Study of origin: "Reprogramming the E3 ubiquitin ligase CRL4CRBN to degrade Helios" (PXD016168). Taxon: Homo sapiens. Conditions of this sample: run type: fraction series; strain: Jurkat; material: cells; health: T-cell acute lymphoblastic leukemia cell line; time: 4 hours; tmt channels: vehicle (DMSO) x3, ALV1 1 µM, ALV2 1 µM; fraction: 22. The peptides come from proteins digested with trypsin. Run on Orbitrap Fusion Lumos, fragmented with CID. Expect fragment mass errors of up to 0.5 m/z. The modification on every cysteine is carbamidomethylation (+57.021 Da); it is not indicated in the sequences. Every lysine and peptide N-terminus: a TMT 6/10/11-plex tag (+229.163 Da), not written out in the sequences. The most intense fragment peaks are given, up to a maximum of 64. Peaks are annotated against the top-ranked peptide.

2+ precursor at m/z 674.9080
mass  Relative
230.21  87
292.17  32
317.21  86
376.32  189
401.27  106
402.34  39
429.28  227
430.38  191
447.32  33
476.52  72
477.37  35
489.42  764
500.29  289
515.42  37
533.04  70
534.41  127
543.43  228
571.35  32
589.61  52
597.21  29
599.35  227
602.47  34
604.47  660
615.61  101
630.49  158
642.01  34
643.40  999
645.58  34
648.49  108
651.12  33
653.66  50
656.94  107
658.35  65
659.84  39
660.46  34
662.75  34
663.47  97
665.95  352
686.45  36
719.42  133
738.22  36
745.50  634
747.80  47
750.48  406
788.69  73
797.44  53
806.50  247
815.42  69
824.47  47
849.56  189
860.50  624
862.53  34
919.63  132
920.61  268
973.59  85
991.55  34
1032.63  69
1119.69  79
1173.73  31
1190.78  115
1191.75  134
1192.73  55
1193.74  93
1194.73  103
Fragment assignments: 376.32 = y1 | 489.42 = y2 | 604.47 = y3 | 719.42 = y4 | 806.50 = y5 | 919.63 = y6 | 1032.63 = y7 | 317.21 = b1 | 430.38 = b2 | 543.43 = b3 | 630.49 = b4 | 745.50 = b5 | 860.50 = b6 | 973.59 = b7 | 515.42 = a3 | 602.47 = a4 | 665.95 = parent-H2O++
Leading candidate: SLLSN[Deamidated]DLK
Confidence in the match: near certain, 99%
Modifications: deamidation on N5 | Formula: C54[13C]8H107N11[15N]2O19 | Theoretical neutral mass: 1347.8015 Da | Matched intensity: 48% | Backbone bonds with an ion: 7 of 7 | Observed mass: 1347.801 Da | Order not shown by the fragments: none